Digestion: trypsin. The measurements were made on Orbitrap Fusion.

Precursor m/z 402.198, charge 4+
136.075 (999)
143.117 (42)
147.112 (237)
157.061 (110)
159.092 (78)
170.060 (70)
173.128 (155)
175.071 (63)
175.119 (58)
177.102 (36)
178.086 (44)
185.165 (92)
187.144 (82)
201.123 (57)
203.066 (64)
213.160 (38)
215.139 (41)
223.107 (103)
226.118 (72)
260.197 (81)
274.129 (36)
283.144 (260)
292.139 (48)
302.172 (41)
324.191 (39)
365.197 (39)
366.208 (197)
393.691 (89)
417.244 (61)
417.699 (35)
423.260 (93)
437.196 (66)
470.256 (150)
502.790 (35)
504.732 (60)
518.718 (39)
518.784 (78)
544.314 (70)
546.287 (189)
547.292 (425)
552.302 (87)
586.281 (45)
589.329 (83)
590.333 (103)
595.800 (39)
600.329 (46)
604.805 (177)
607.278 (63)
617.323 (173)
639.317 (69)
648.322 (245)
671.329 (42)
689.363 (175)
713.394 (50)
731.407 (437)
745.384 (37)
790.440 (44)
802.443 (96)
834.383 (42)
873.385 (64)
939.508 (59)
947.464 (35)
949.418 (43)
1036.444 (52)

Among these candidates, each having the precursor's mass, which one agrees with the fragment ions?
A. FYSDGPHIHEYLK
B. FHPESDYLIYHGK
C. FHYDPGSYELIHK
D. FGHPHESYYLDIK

Best fit: A

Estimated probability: 0.99
Peak annotations: Y immonium at 136.075, y1 at 147.112, internal SD-CO at 175.071, internal SD at 203.066, y2 at 260.197, a2 at 283.144, internal GPH at 292.139, y9 3+ at 365.197, y3 at 423.260, y7 2+ at 470.256, y8 2+ at 518.784, y9 2+ at 547.292, y4 at 552.302, y10-H2O 2+ at 595.800, y10 2+ at 604.805, y11-H2O 2+ at 639.317, y11 2+ at 648.322, y5 at 689.363, y6 at 802.443, y7 at 939.508